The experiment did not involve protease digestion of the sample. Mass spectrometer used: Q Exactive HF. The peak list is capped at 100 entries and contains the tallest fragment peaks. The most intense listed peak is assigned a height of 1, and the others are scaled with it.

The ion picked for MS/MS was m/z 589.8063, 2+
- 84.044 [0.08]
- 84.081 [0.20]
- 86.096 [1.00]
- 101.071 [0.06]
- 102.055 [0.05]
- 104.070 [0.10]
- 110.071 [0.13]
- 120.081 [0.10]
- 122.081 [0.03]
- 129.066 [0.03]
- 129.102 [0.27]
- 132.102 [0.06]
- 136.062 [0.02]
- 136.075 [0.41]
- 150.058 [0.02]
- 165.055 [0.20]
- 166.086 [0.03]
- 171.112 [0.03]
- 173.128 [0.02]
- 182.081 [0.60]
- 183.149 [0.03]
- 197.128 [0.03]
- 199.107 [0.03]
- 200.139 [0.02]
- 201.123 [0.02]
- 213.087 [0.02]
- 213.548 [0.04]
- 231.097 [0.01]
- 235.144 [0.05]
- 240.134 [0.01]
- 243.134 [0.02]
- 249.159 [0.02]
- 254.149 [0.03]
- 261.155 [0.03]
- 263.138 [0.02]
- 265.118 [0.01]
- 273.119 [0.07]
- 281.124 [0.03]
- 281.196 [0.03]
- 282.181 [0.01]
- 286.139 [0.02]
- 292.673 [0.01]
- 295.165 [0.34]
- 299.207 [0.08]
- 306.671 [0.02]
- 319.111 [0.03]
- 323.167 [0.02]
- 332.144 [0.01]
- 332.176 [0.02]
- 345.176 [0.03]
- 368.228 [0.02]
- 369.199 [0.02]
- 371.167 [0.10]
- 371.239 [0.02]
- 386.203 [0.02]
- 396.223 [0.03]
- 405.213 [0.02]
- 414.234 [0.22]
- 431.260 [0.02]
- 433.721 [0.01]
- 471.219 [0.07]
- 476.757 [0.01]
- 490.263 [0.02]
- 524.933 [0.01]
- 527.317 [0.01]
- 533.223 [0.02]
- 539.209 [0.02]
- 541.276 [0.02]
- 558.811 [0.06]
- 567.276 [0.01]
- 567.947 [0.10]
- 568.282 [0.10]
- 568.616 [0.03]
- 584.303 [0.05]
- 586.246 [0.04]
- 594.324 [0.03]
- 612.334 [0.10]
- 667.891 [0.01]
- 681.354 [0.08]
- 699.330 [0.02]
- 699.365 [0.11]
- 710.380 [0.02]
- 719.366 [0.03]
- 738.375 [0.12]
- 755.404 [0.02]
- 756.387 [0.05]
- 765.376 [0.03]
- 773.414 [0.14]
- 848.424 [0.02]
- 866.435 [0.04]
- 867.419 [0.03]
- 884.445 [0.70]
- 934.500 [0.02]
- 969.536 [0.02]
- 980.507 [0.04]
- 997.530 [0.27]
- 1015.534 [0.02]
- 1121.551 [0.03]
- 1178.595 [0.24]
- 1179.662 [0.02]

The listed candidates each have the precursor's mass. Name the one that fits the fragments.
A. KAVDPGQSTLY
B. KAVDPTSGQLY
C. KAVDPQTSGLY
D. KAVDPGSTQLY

It's B: KAVDPTSGQLY. For the b and y ions, the match counts are 8 for A, 13 for B, 8 for C and 9 for D.

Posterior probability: 0.99
Peak labels:
- 84.044: imm Q-NH3
- 84.081: imm K-NH3
- 86.096: imm L/I
- 101.071: imm Q
- 136.075: imm Y
- 171.112: AV internal
- 182.081: y1
- 199.107: PT internal
- 200.139: b2
- 213.087: DP internal
- 273.119: SGQ internal
- 281.196: b3-H2O
- 282.181: b3-NH3
- 286.139: AVD internal
- 295.165: y2
- 299.207: b3
- 306.671: b6 2+
- 386.203: SGQL internal
- 396.223: b4-H2O
- 405.213: y3-H2O
- 414.234: b4
- 433.721: b9-H2O 2+
- 471.219: PTSGQ internal
- 490.263: b10-H2O 2+
- 567.276: y5
- 584.303: PTSGQL internal
- 594.324: b6-H2O
- 612.334: b6
- 681.354: b7-H2O
- 699.365: b7
- 738.375: b8-H2O
- 756.387: b8
- 765.376: y7
- 866.435: b9-H2O
- 867.419: b9-NH3
- 884.445: b9
- 969.536: a10
- 980.507: b10-NH3
- 997.530: b10
- 1178.595: prec